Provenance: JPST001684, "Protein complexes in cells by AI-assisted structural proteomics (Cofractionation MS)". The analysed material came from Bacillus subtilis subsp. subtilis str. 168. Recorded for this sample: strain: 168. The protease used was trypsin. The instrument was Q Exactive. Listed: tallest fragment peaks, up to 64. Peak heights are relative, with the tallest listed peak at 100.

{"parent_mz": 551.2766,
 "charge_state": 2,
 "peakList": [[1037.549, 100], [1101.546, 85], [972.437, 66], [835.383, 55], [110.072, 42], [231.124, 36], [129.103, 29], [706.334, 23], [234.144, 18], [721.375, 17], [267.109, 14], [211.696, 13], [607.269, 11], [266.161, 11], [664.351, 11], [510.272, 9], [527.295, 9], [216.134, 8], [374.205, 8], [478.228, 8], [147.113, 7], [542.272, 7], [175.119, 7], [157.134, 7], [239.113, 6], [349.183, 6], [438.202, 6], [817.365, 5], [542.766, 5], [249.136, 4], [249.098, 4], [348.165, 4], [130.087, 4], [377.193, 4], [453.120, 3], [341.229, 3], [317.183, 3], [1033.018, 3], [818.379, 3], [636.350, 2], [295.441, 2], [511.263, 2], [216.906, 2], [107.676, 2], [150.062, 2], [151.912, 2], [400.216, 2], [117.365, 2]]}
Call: AIRGEHGM[Oxidation]SK
How sure: 0.99
Precursor mass error: -0.9 ppm
Explained intensity: 42%
Bonds covered: 6 of 9
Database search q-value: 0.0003
From protein: GTPase Obg (obg, P20964)
Order not fixed by the main ion series: A1-R3, G4-E5
Peak labels:
  1101.55 parent
  110.07 immonium H
  129.10 y1-H2O
  234.14 y2
  721.38 b7
  664.35 b6
  510.27 b5-NH3
  527.30 b5
  216.13 y2-H2O
  374.21 y4-CH4SO
  478.23 b9^2
  147.11 y1
  542.27 parent-H2O^2
  157.13 a2
  438.20 y4
  542.77 parent-NH3^2
  130.09 y1-NH3
  341.23 b3
  317.18 y3-CH4SO
  511.26 y5-CH4SO